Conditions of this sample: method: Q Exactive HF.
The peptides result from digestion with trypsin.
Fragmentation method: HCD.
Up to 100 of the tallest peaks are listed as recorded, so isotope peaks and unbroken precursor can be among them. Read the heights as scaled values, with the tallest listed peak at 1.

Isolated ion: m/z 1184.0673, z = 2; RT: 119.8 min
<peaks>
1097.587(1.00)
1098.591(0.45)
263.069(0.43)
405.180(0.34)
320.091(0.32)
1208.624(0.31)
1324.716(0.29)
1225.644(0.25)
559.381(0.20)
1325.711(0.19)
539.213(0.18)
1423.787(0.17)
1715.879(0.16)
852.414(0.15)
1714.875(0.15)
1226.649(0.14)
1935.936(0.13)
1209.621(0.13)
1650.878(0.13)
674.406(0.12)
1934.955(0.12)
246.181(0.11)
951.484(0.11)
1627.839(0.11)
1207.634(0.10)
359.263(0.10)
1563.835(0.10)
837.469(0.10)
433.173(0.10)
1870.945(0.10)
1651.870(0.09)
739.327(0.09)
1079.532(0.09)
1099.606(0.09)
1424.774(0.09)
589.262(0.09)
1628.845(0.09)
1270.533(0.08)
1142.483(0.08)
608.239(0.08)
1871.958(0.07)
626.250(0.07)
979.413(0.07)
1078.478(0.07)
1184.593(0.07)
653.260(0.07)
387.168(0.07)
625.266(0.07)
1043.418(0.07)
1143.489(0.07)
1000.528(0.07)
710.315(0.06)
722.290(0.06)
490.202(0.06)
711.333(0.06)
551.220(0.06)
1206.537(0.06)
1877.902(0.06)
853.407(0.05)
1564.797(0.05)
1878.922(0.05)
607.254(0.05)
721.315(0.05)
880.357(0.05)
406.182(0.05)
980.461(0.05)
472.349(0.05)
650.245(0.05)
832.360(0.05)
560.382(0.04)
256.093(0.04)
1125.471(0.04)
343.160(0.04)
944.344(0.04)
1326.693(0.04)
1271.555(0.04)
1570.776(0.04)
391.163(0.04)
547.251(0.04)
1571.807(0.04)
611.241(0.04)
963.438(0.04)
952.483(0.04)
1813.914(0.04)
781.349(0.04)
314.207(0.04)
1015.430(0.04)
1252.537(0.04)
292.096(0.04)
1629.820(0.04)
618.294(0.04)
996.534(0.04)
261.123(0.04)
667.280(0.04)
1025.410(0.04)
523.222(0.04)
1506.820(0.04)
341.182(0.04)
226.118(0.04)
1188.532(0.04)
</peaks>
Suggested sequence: M[Oxidation]DGIGYSGM[Oxidation]VVQPYYDSLLVK
Probability correct: 0.99
Mass error: +1.1 ppm
Explained intensity: 76%
Backbone bonds with an ion: 17 of 20
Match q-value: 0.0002
Measured neutral mass: 2366.120 Da
Residues whose order the peaks leave open: M1-D2, G8-M9, V20-K21
Peak annotations: int. QP (226.118), y2 (246.181), b3-CH4SO (256.093), int. PY (261.123), b2 (263.069), a3 (292.096), int. SLL (314.207), b3 (320.091), int. DGIG (343.160), y3 (359.263), int. SGM[Oxidation]V (391.163), a4 (405.180), a4 M+1 (406.182), b4 (433.173), y4 (472.349), b5 (490.202), int. PYYD (539.213), y5 (559.381), y5 M+1 (560.382), b6-CH4SO (589.262), a6 (625.266), b6 (653.260), y6 (674.406), b7-H2O (722.290), int. PYYDSL (739.327), y7 (837.469), b9 (944.344), b10-CH4SO (979.413), y8 (1000.528), b10-H2O (1025.410), b10 (1043.418), y9 (1097.587), y9 M+1 (1098.591), b11 (1142.483), b11 M+1 (1143.489), b12-CH4SO (1206.537), y10-H2O (1207.634), y10-NH3 (1208.624), y10-NH3 M+1 (1209.621), y10 (1225.644), y10 M+1 (1226.649), b12-H2O (1252.537), b12 (1270.533), y11 (1324.716), y11 M+1 (1325.711), y12 (1423.787), y13-CH4SO (1506.820), y14-CH4SO (1563.835), y14 (1627.839), y14 M+1 (1628.845), y15-CH4SO (1650.878), y15-CH4SO M+1 (1651.870), y15 (1714.875), y15 M+1 (1715.879), y17-CH4SO (1870.945), y17-CH4SO M+1 (1871.958), y17 (1934.955)